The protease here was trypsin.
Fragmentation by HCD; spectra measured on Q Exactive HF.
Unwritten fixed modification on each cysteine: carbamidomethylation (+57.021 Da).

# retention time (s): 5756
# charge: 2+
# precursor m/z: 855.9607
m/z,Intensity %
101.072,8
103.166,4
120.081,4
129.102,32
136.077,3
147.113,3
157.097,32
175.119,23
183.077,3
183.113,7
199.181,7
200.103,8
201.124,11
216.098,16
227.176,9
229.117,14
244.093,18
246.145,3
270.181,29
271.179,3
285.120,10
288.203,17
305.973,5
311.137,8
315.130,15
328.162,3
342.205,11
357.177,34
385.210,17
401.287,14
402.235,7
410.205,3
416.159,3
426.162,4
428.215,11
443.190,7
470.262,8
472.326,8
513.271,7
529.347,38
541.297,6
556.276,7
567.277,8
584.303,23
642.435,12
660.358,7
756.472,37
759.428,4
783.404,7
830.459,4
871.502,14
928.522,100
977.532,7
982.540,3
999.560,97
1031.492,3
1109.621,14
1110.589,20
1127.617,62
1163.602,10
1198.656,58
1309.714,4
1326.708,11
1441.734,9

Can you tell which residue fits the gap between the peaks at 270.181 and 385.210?
The difference is 115.029, which corresponds to aspartate (D), residue mass 115.027.

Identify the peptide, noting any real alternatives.
1. (carb)-LLDQAQAGDNIGALLR	probable, 85%
2. another sequence or form	unlikely, 15%

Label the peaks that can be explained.
immonium Q = 101.072 | a1 = 129.102 | b1 = 157.097 | y1 = 175.119 | int LL-CO = 199.181 | int QA = 200.103 | int LD-CO = 201.124 | int DQ-CO = 216.098 | int LL = 227.176 | int LD = 229.117 | int DQ = 244.093 | b2 = 270.181 | y2-NH3 = 271.179 | y2 = 288.203 | int DQA = 315.130 | int QAQ = 328.162 | int LDQ = 357.177 | b3 = 385.210 | y3 = 401.287 | int LDQA = 428.215 | int DQAQ = 443.190 | y4 = 472.326 | b4 = 513.271 | y5 = 529.347 | b5-NH3 = 567.277 | b5 = 584.303 | y6 = 642.435 | y7 = 756.472 | b7 = 783.404 | y8 = 871.502 | y9 = 928.522 | y10-NH3 = 982.540 | y10 = 999.560 | y11-H2O = 1109.621 | y11-NH3 = 1110.589 | y11 = 1127.617 | y12 = 1198.656 | y13 = 1326.708 | y14 = 1441.734

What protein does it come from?
Elongation factor Tu (tuf1, Q18CE4), residues 268 to 283.

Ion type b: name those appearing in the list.
b1, b2, b3, b4, b5 and b7.

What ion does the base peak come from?
The annotation at m/z 928.522 is y9, which stands for the last 9 residues (GDNIGALLR), charge 1+.